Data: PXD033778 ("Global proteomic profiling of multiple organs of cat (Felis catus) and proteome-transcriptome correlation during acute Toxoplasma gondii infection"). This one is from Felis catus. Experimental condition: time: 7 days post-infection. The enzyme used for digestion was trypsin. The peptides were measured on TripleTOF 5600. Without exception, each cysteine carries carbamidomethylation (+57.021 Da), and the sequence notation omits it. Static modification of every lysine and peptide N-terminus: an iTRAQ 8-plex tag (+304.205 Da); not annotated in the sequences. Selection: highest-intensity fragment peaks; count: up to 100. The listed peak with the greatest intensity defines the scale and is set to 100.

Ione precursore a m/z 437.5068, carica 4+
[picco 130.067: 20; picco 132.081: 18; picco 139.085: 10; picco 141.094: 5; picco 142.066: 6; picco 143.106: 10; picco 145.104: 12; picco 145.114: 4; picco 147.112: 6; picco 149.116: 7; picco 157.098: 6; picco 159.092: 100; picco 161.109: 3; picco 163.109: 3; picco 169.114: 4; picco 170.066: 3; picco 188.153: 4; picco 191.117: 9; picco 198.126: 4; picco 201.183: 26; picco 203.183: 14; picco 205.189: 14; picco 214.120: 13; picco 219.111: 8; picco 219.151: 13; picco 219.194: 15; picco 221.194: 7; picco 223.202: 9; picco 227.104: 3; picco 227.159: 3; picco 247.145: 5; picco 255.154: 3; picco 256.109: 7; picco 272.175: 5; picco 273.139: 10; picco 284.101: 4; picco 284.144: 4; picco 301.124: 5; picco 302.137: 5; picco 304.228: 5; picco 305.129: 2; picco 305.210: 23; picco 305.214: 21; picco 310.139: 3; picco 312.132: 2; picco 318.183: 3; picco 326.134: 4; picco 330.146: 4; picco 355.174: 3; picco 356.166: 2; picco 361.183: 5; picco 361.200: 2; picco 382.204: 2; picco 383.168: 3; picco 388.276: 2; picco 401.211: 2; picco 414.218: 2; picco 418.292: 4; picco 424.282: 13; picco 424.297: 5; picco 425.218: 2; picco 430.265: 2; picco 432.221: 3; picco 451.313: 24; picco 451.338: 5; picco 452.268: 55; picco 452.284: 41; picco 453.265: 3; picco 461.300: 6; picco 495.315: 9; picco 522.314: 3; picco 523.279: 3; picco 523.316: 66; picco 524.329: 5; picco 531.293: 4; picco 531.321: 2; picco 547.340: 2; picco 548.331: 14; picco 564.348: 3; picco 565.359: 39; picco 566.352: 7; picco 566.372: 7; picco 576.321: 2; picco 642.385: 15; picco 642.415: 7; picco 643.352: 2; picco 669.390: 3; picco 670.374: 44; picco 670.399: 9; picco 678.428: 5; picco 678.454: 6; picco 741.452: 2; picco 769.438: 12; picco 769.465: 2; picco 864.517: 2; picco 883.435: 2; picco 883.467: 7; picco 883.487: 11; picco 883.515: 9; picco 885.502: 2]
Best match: FAFVNWINK - secure
Mods: only the fixed ones
Molecular formula: C71[13C]14H127N19[15N]2O18
Explained intensity: 46%
Bonds covered: 8 of 8
Protein match: Lymphocyte cytosolic protein 1 (LCP1, A0ABI7ZKA3)
Location: 248-256
Protein's organism: Felis catus
Precursor neutral mass: 1745.998 Da
Order not shown by the fragments: none
Annotation: Imm-W at 159.092; AF-CO internal at 191.117; AF internal at 219.111; FV internal at 247.145; whole tag at 305.210; FVN internal at 361.183; a1 at 424.282; AFVN internal at 432.221; y1 at 451.313; b1 at 452.284; a2 at 495.315; b2 at 523.316; y2-NH3 at 548.331; y2 at 565.359; a3 at 642.385; b3 at 670.374; y3 at 678.454; a4 at 741.452; b4 at 769.465; y4 at 864.517; b5 at 883.487